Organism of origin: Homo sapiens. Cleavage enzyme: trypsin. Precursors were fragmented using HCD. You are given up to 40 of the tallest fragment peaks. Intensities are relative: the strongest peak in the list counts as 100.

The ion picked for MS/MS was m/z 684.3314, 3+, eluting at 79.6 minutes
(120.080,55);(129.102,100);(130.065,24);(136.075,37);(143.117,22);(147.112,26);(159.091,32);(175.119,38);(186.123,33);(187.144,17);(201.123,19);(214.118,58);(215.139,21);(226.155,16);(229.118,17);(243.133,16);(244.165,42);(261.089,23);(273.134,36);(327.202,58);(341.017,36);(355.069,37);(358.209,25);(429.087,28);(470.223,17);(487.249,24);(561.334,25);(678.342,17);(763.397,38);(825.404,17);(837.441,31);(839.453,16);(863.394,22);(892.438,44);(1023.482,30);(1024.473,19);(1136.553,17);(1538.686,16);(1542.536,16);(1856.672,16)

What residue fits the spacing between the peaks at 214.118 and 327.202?
gap=113.084; residue=leucine or isoleucine (L/I); residue mass=113.084

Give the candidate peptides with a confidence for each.
[+43.0058]-GIIWGEDTLMEYLENPK
ID confidence: 99%

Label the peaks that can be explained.
y1-H2O	129.102
Y immonium	136.075
y1	147.112
W immonium	159.091
a2	186.123
internal TL-CO	187.144
b2	214.118
internal TL	215.139
y2-H2O	226.155
internal LE	243.133
y2	244.165
internal ME	261.089
b3	327.202
y3	358.209
y4-NH3	470.223
y4	487.249
y6	763.397
y7	892.438
y8	1023.482
y9	1136.553
y13	1538.686

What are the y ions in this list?
y1, y2, y3, y4, y6, y7, y8, y9 and y13.

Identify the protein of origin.
Cytochrome c (CYCS, P99999), residues 57 to 73.

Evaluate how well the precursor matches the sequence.
We calculate m/z 684.3312, so the error is +0.3 ppm.